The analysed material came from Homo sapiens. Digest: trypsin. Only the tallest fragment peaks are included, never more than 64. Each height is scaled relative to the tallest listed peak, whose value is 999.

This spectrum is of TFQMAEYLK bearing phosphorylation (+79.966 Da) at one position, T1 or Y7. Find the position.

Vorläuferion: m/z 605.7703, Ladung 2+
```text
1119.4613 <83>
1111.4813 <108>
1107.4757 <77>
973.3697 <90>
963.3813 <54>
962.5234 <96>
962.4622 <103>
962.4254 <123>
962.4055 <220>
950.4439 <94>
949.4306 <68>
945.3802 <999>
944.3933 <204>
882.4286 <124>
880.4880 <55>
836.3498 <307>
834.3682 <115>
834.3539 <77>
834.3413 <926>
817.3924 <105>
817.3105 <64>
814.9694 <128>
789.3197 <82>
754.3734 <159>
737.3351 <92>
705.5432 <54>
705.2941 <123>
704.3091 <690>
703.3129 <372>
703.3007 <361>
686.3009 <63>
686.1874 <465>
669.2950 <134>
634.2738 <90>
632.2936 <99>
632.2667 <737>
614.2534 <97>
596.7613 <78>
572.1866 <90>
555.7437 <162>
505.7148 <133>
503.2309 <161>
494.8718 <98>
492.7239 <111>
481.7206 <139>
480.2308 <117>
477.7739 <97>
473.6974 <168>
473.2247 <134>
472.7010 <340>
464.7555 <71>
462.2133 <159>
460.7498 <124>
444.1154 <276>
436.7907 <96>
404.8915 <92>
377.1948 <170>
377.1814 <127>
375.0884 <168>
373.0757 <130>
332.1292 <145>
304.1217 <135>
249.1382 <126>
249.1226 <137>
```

A fit to y4 at 632.2667, y5 at 703.3007 and y6 at 834.3413 is obtained with Y7 and not with T1. TFQMAEY[Phospho]LK, modified at Y7.

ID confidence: strong, 90%
Peak annotations:
945.3802	y7-NH3
834.3413	y6
632.2667	y4
703.3007	y5
472.7010	y7-H2O²⁺
444.1154	int AEY[Phospho]
962.4055	y7
944.3933	y7-H2O
503.2309	y3
332.1292	int MAE
249.1226	b2
377.1814	b3
614.2534	y4-H2O
596.7613	parent-H2O²⁺
817.3105	y6-NH3